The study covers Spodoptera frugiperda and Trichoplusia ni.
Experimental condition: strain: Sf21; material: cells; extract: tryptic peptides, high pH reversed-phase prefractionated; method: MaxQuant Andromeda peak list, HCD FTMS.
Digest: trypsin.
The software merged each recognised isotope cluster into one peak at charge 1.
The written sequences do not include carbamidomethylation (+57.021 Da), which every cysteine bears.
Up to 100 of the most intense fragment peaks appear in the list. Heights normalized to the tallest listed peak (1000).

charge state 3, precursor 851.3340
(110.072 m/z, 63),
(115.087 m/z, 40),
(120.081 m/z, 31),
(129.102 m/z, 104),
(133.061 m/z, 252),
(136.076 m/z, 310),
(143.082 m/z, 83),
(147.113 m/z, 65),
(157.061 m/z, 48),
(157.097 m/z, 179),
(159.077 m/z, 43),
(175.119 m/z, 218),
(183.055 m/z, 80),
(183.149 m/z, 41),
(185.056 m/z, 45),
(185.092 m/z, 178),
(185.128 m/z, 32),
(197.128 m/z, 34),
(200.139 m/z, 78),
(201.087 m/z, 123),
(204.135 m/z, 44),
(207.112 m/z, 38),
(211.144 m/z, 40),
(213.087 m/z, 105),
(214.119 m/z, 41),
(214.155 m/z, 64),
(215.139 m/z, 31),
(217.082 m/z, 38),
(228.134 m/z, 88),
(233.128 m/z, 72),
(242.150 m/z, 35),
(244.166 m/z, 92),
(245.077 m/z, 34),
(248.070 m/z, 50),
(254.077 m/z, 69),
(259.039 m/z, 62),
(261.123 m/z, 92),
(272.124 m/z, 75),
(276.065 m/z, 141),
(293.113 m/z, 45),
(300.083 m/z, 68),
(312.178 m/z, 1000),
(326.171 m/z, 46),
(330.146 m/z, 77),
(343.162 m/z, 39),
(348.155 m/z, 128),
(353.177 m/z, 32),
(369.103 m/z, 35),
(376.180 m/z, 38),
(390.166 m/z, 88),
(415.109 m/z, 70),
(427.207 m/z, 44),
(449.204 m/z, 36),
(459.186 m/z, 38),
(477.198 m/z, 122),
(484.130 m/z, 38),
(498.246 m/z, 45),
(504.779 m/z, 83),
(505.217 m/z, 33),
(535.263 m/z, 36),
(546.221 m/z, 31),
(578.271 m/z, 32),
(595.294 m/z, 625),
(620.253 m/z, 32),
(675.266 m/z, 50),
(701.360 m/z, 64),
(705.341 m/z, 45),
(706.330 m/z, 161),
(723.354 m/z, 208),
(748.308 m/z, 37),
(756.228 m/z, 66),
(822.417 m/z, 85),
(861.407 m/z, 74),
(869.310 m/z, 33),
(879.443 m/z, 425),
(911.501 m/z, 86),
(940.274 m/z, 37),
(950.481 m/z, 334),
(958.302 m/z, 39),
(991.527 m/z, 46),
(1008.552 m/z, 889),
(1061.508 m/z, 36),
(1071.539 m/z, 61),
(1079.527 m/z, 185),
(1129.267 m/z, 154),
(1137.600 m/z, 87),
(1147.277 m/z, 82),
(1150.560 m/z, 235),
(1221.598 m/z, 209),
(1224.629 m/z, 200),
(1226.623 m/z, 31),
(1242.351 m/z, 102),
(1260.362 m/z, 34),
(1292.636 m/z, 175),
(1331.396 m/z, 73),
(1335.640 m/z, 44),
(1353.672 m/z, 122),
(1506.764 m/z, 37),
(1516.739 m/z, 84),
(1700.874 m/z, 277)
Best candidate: DCS[Phospho]DDDEETIAAAEAGVQPADHR
Match confidence: 90%
Not ruled out: none found
Mods: phosphorylation on S3
Elemental formula: C97H151N30O47PS
Neutral mass: 2550.980 Da
Peak labels: 110.072 = Imm-H, 115.087 = internal AA-28, 129.102 = internal GV-28, 143.082 = internal AA, 157.097 = internal GV, 175.119 = y1, 185.128 = internal IA, 197.128 = internal TI-18, 200.139 = internal VQ-28, 201.087 = internal AE, 214.119 = internal AAA, 215.139 = internal TI, 217.082 = internal DE-28, 228.134 = internal VQ, 245.077 = internal DE, 248.070 = a2, 272.124 = internal AAE, 276.065 = b2, 312.178 = y2, 343.162 = internal AAAE, 353.177 = y6-18^2, 427.207 = y3, 498.246 = y4, 578.271 = y5-17, 595.294 = y5, 705.341 = y6-18, 706.330 = y6-17, 723.354 = y6, 822.417 = y7, 879.443 = y8, 950.481 = y9, 1061.508 = y10-18, 1079.527 = y10, 1129.267 = b9-18, 1147.277 = b9, 1150.560 = y11, 1221.598 = y12, 1242.351 = b10-18, 1260.362 = b10, 1292.636 = y13, 1331.396 = b11, 1506.764 = y15